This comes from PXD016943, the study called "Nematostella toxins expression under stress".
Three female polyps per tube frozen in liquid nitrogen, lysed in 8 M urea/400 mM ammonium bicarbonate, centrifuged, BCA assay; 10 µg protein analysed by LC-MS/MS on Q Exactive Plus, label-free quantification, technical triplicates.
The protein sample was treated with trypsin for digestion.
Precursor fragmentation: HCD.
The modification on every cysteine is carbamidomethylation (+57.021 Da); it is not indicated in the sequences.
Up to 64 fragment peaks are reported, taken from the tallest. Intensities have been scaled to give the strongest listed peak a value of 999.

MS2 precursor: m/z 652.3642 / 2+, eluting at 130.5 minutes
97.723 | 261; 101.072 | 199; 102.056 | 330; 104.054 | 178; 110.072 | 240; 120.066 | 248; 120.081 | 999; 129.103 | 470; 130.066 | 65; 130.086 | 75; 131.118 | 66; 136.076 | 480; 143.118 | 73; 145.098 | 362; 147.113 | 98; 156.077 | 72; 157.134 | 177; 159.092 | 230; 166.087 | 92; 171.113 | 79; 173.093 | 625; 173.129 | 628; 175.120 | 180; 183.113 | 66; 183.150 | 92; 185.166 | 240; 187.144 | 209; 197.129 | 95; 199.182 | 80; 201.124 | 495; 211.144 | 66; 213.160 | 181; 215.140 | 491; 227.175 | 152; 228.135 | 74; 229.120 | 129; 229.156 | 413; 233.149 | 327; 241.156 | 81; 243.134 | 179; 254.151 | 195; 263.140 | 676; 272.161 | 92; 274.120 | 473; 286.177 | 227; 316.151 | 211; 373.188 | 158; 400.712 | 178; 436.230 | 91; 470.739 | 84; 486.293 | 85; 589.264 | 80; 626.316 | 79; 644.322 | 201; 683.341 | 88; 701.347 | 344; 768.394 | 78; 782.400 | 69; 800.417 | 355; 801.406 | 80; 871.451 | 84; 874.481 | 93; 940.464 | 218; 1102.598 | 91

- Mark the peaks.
  b2 173.093 | y2-H2O 215.140 | a2 145.098 | b9 800.417 | b8 701.347 | y1-H2O 102.056 | y2 233.149 | y1 120.066 | b3 286.177 | b11-H2O 940.464 | b7 644.322 | int(ASL-H2O) 254.151 | int(ASL) 272.161 | b8-H2O 683.341 | y5-H2O 486.293 | b10 871.451 | b7-H2O 626.316 | int(AGV) 228.135 | b9-H2O 782.400

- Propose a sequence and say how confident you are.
  1. TAITDAAGVASLLT: 99%

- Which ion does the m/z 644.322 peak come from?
  It is b7 at m/z 644.322: the first 7 residues (TAITDAA), charge 1+.

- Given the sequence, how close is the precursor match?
  Referenced to the computed m/z of 652.3588, the error is +8.2 ppm.

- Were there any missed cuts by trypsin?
  No site was missed.